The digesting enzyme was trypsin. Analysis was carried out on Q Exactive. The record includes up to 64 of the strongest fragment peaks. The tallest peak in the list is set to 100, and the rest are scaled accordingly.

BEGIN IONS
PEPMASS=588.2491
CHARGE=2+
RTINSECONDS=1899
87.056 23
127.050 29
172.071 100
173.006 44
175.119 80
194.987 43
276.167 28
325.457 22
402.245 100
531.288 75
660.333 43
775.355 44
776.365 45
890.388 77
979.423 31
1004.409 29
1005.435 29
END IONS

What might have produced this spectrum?
GNNDDEENLR (confidence 0.99)

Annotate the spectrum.
87.056 imm N; 172.071 b(2)+; 175.119 y(1)+; 402.245 y(3)+; 531.288 y(4)+; 660.333 y(5)+; 775.355 y(6)+; 890.388 y(7)+

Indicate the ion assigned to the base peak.
The m/z 172.071 peak is b(2)+, meaning the first 2 residues (GN), charge 1+.

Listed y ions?
y1, y3, y4, y5, y6 and y7.

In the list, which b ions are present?
b2.